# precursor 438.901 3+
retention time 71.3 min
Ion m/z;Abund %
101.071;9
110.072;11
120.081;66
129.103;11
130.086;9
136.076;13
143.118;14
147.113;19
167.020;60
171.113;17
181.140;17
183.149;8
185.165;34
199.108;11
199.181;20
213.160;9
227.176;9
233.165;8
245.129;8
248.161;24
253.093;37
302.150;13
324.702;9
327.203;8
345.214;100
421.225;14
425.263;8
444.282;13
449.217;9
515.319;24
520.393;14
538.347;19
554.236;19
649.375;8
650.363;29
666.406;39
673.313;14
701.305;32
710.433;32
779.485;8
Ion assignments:
ion	m/z
y_1 +K	147.11
y_2 +T	248.16
y_3 +P	345.21
y_4 +V	444.28
y_5 +A	515.32
b_2 +DH	253.09
b_5 +PFG	554.24
b_6 +F	701.31
y_1-H2O	129.10
y_1-NH3	130.09
y_3-H2O	327.20
a_6	673.31
internal-VA-CO	143.12
internal-VA	171.11
internal-PT	199.11
internal-PF	245.13
internal-PFG	302.15
internal-PFGF	449.22
imm(H)	110.07
imm(F)	120.08
Likeliest peptide: DHPFGFVAVPTK
Estimated probability: 99%
Calculated mass: 1313.6768 Da; Backbone bonds with an ion: 8 of 11; Source protein: SUMO-conjugating enzyme UBC9 (UBE2I, P63279); Residues: 19-30; Taxon: Homo sapiens; Measured neutral mass: 1313.681 Da; Order not fixed by the main ion series: D1-H2, P3-G5

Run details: Material from Homo sapiens was analysed. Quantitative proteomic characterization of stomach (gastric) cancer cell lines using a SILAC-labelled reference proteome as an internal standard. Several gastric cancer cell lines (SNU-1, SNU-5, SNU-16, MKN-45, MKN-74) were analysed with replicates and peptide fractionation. The sample: strain: SNU-1; material: cells; health: stomach cancer; fraction: fraction 7. Digested with trypsin. Setup: Q Exactive, HCD.